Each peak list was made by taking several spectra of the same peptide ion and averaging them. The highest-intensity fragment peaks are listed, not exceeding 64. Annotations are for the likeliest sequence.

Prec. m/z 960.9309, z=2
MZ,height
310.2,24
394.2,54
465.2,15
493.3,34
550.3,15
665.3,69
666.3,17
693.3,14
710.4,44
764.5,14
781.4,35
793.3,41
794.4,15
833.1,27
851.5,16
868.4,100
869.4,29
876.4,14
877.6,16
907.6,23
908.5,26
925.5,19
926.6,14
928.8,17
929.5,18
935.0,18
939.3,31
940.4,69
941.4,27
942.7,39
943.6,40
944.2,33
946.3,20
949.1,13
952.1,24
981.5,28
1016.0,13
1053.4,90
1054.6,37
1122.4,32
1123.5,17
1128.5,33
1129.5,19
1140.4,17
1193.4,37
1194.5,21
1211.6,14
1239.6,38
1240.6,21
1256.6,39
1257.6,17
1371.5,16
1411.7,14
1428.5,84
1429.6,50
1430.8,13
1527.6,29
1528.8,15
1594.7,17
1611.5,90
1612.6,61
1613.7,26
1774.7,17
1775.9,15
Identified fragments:
310.2,y2
710.4,y6
781.4,y7
868.4,y8
981.5,y9
1128.5,y10
1256.6,y11
1371.5,y12
1428.5,y13
1527.6,y14
764.5,y14^2+
833.1,y15^2+
394.2,b3
493.3,b4
550.3,b5
665.3,b6
793.3,b7
940.4,b8
1053.4,b9
1140.4,b10
1211.6,b11
1774.7,b16
693.3,y6-NH3
1239.6,y11-NH3
1411.7,y13-NH3
1594.7,b15-NH3
465.2,a4
952.1,p-H2O^2+
666.3,b6 isotope
794.4,b7 isotope
869.4,y8 isotope
941.4,b8 isotope
1054.6,b9 isotope
1129.5,y10 isotope
1240.6,y11-NH3 isotope
1257.6,y11 isotope
1429.6,y13 isotope
ID: C(pyrocam)LHVGDQFLSAGNNDYK - 99%
PTMs: cyclised carbamidomethylation on C1 | Backbone bonds with an ion: 12 of 16 | Protein match: IMP-specific 5'-nucleotidase 1 (isn1, O14349) | Protein positions: 360-376 | Organism: Schizosaccharomyces pombe | Order not shown by the fragments: C1-L2, G12-D15

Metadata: Derived from Schizosaccharomyces pombe. The data were collected using CID fragmentation. Low-resolution MS/MS; allow 0.5 m/z on fragment masses.